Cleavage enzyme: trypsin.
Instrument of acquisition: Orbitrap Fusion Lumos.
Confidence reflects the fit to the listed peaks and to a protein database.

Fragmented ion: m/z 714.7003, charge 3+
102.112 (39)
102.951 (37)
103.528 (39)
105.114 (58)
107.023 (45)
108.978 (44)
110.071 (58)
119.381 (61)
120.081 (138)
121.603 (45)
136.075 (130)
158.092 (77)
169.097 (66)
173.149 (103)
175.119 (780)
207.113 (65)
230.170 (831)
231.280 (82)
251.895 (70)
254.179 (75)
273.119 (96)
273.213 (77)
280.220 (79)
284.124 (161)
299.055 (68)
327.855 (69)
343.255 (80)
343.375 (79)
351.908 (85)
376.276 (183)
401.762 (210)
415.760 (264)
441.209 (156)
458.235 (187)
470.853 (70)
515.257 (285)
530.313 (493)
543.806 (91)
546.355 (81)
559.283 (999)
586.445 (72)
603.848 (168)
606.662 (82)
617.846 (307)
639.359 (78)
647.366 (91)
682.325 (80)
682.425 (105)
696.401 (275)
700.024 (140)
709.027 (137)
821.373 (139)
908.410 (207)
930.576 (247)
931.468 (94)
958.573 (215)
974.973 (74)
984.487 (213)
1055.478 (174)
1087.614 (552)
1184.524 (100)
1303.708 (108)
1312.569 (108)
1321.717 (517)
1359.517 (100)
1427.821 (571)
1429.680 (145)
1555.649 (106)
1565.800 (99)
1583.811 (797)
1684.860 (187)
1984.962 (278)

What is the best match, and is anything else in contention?
1. (tmt)-K(tmt)NEQEFSFDTPADR (99%)

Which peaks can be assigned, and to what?
120.08 immonium F, 158.09 y1-17, 169.10 int(PA), 175.12 y1, 230.17 whole tag, 273.12 y2-17, 284.12 int(PAD), 415.76 b3^2, 441.21 y4-17, 458.24 y4, 559.28 y5, 617.85 b6^2, 709.03 precursor-17^3, 821.37 y7, 908.41 y8, 930.58 a4, 958.57 b4, 984.49 b13^2, 1055.48 y9, 1087.61 b5, 1184.52 y10, 1303.71 b7-18, 1312.57 y11, 1321.72 b7, 1565.80 b9-18, 1583.81 b9, 1684.86 b10

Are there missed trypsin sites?
1; cleavage was missed after K1.

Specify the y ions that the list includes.
y1, y4, y5, y7, y8, y9, y10 and y11.

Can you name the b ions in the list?
b3, b4, b5, b6, b7, b9, b10 and b13.

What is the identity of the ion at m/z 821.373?
m/z 821.373 is y7: the last 7 residues (FDTPADR), charge 1+.